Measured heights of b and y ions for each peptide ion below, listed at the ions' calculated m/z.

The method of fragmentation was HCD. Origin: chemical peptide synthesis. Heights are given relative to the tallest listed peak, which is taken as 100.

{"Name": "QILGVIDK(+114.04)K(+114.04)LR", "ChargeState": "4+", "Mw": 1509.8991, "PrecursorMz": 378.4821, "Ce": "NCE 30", "moz": [175.1190, 242.1499, 288.2030, 334.2014, 355.2340, 386.7430, 412.2554, 444.2565, 500.7986, 511.3239, 530.3409, 550.3328, 772.4788, 887.5057, 1000.5898], "rel": [55, 22, 70, 2, 7, 35, 45, 69, 47, 21, 100, 12, 28, 69, 9], "annotation": ["y1+", "b2+", "y2+", "y6+++", "b3+", "y4++", "b4+", "y5++", "y6++", "b5+", "y3+", "y7++", "y4+", "y5+", "y6+"]}

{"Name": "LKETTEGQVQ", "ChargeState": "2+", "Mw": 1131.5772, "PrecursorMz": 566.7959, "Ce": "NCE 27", "moz": [147.0764, 242.1863, 246.1448, 431.2249, 444.2271, 573.3243, 661.3151, 702.3668, 887.4469, 891.4054, 986.5153], "rel": [100, 13, 53, 10, 14, 7, 7, 13, 53, 7, 72], "annotation": ["y1+", "b2+", "y2+", "y4+", "b8++", "b5+", "y6+", "b6+", "b8+", "y8+", "b9+"]}

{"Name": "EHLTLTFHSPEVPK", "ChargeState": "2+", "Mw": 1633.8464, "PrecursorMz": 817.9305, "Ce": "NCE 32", "moz": [147.1128, 244.1656, 267.1088, 343.2340, 380.1928, 481.2405, 490.2534, 533.7695, 569.3293, 582.2958, 594.3246, 628.3377, 646.8171, 656.3614, 684.8797, 695.3723, 696.3513, 753.4092, 793.4203, 842.4407, 940.4887, 979.4996, 1041.5364, 1066.5316, 1154.6205, 1255.6681, 1292.6270, 1368.7522, 1391.6954], "rel": [11, 100, 77, 8, 49, 11, 2, 3, 28, 4, 5, 2, 10, 15, 4, 7, 4, 5, 11, 5, 9, 8, 20, 12, 13, 26, 11, 18, 15], "annotation": ["y1+", "y2+", "b2+", "y3+", "b3+", "b4+", "b8++", "b9++", "y5+", "b10++", "b5+", "y11++", "b11++", "y6+", "y12++", "b6+", "b12++", "y13++", "y7+", "b7+", "y8+", "b8+", "y9+", "b9+", "y10+", "y11+", "b11+", "y12+", "b12+"]}

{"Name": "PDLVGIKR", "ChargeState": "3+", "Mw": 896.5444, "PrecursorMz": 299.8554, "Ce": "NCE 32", "moz": [175.1190, 208.6526, 213.0870, 237.1634, 286.6976, 303.2139, 326.1711, 416.2980, 473.3195, 572.3879, 685.4719], "rel": [70, 3, 50, 9, 11, 40, 14, 11, 100, 57, 1], "annotation": ["y1+", "y3++", "b2+", "y4++", "y5++", "y2+", "b3+", "y3+", "y4+", "y5+", "y6+"]}

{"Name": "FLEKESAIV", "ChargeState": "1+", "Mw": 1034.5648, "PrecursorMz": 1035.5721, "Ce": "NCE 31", "moz": [261.1598, 390.2024, 518.2973, 646.3770, 647.3399, 734.3719, 775.4196, 805.4091, 918.4931], "rel": [66, 49, 29, 29, 100, 54, 11, 97, 69], "annotation": ["b2+", "b3+", "b4+", "y6+", "b5+", "b6+", "y7+", "b7+", "b8+"]}

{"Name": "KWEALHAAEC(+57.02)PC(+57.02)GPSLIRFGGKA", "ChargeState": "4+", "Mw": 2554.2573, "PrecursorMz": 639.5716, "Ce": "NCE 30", "moz": [218.1499, 240.1343, 315.1815, 332.1928, 383.2057, 418.7243, 453.9116, 454.2429, 479.2613, 507.2551, 515.2612, 518.7642, 523.3113, 551.8220, 598.7795, 628.3453, 631.8373, 643.3137, 680.3637, 742.0312, 747.7016, 748.4464, 755.8319, 760.3790, 765.4042, 809.7281, 824.9003, 836.4413, 860.4189, 895.9374, 948.5625, 964.4669, 1036.5210, 1045.6152, 1102.6367, 1196.5518, 1262.6674, 1359.7202], "rel": [10, 7, 7, 5, 63, 27, 22, 47, 12, 14, 7, 49, 29, 22, 92, 41, 22, 14, 100, 7, 15, 22, 7, 29, 17, 27, 15, 12, 25, 20, 14, 7, 15, 27, 32, 7, 7, 10], "annotation": ["y2+", "y5++", "b2+", "y4+", "b6++", "b7++", "y13+++", "b8++", "y5+", "y14+++", "b4+", "b9++", "y10++", "y11++", "b10++", "b5+", "y12++", "y18+++", "y13++", "b19+++", "y21+++", "y7+", "b13++", "y14++", "b6+", "y22+++", "y15++", "b7+", "y16++", "y17++", "y9+", "y18++", "b9+", "y10+", "y11+", "b10+", "y12+", "y13+"]}

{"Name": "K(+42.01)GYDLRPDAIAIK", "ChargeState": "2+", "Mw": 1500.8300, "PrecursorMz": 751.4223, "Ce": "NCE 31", "moz": [147.1128, 228.1343, 260.1969, 331.2340, 494.2484, 498.8137, 506.2245, 529.7669, 586.3090, 621.8275, 666.3695, 775.4097, 987.4894, 996.6201, 1058.5265, 1171.6106, 1242.6477, 1331.7318, 1355.7318], "rel": [50, 7, 36, 28, 5, 6, 14, 67, 29, 32, 5, 5, 30, 22, 49, 46, 100, 5, 44], "annotation": ["y1+", "b2+", "y2+", "y3+", "b8++", "y9++", "b4+", "b9++", "b10++", "b11++", "y12++", "b6+", "b8+", "y9+", "b9+", "b10+", "b11+", "y12+", "b12+"]}

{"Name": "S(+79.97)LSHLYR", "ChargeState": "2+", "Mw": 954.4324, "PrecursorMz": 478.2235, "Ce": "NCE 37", "moz": [175.1190, 253.0940, 281.0897, 294.6663, 338.1823, 451.2664, 588.3253, 675.3573, 788.4413], "rel": [50, 8, 3, 41, 84, 100, 48, 38, 1], "annotation": ["y1+", "b4++", "b2+", "y4++", "y2+", "y3+", "y4+", "y5+", "y6+"]}

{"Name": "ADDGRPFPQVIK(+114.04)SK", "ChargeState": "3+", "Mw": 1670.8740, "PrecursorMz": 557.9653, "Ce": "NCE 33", "moz": [147.1128, 187.0713, 234.1448, 295.1870, 302.0983, 306.6404, 380.1747, 428.7010, 457.2769, 476.2827, 492.7303, 515.2208, 542.2645, 589.3668, 612.2736, 657.3881, 685.8988, 688.4352, 743.4122, 759.3420, 800.9257, 816.4938, 984.4534, 1083.5217, 1157.6677], "rel": [7, 33, 20, 5, 5, 3, 11, 21, 26, 71, 19, 16, 3, 91, 6, 2, 46, 71, 86, 100, 51, 15, 43, 9, 5], "annotation": ["y1+", "b2+", "y2+", "y4++", "b3+", "b6++", "b7++", "b8++", "y7++", "y3+", "b9++", "b5+", "b10++", "y4+", "b6+", "y10++", "y11++", "y5+", "y12++", "b7+", "y13++", "y6+", "b9+", "b10+", "y9+"]}

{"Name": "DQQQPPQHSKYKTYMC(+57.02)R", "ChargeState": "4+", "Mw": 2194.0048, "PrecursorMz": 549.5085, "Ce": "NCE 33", "moz": [175.1190, 244.0928, 335.1496, 372.1514, 429.7017, 458.5533, 466.1901, 480.2201, 500.2100, 501.2395, 511.2333, 533.5904, 565.9413, 575.2808, 618.7968, 629.2534, 669.3153, 687.3263, 730.3011, 751.3556, 799.8820, 848.4083, 858.3961, 1021.4594], "rel": [15, 30, 4, 9, 4, 2, 10, 2, 2, 2, 2, 24, 100, 3, 9, 14, 2, 15, 23, 5, 25, 42, 6, 5], "annotation": ["y1+", "b2+", "y2+", "b3+", "y6++", "y10+++", "y3+", "b8++", "b4+", "y11+++", "y7++", "y12+++", "y13+++", "y8++", "y9++", "y4+", "b11++", "y10++", "y5+", "y11++", "y12++", "y13++", "y6+", "y7+"]}

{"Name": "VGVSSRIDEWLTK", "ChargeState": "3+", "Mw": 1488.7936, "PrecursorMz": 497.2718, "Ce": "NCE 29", "moz": [147.1128, 157.0972, 248.1605, 361.2445, 547.3239, 574.3090, 617.8250, 667.3591, 676.3665, 695.8699], "rel": [3, 6, 6, 1, 2, 3, 30, 26, 2, 100], "annotation": ["y1+", "b2+", "y2+", "y3+", "y4+", "y9++", "y10++", "y11++", "y5+", "y12++"]}